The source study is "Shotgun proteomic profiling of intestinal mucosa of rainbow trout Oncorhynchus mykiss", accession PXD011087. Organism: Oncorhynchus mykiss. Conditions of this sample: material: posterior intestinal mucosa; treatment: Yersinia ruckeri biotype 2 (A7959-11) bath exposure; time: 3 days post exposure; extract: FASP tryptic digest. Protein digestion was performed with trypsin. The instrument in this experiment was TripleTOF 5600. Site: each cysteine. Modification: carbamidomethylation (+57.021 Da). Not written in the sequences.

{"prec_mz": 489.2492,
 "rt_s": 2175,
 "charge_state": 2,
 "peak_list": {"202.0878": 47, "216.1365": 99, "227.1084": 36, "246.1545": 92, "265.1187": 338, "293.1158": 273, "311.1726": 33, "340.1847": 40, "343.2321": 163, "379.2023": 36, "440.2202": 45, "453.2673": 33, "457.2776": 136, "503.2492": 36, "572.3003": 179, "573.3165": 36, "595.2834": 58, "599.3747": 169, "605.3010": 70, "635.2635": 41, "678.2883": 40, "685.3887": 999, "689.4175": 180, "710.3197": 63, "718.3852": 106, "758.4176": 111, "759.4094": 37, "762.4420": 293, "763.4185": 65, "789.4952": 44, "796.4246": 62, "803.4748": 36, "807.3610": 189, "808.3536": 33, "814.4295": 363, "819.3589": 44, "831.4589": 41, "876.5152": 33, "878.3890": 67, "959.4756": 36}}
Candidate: YEIDNPVK (99%)
PTMs: none | Explained intensity: 54% | Residues whose order the peaks leave open: P6-K8
Interpreted peaks: a2 (265.1187); b2 (293.1158); NPV internal (311.1726); y3 (343.2321); y4 (457.2776); y5 (572.3003); b5 (635.2635); y6 (685.3887); y7-H2O (796.4246); y7 (814.4295)